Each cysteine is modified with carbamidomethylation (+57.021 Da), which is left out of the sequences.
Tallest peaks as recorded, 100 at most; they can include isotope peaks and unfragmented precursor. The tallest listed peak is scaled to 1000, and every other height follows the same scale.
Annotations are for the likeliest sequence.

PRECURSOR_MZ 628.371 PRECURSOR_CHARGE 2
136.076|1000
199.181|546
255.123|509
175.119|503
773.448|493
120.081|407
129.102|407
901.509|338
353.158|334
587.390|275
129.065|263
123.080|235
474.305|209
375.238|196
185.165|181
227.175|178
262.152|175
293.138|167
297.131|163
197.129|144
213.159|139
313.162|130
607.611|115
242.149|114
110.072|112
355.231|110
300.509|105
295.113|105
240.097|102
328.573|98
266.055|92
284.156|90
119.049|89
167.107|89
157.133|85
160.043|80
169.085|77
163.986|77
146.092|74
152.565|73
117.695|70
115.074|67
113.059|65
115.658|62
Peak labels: y1 +R = 175.119 | y2 +S = 262.152 | y3 +I = 375.238 | y4 +V = 474.305 | y5 +L = 587.390 | y7 +AD = 773.448 | y8 +Q = 901.509 | b2 +LL = 227.175 | b3 +Q = 355.231 | a2 = 199.181
Sequence: LLQQADLVISR (secure, 99%)
Elemental formula: C55H98N16O17 | Backbone bonds with an ion: 8 of 10 | Residues the ladder does not order: A5-D6

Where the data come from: Sample source (organism): Synechococcus elongatus PCC 7942 = FACHB-805. Experimental condition: strain: PCC 7942; material: cells; genotype: sucrose export strain (CscB-SPS); extract: streptavidin-enriched biotinylated proteins; comparison: ManS-APEX2 bait versus parent strain without fusion. Protease used: trypsin. For these measurements the instrument was Q Exactive. Processing: isotope clusters collapsed and converted to charge 1; other peaks left as measured.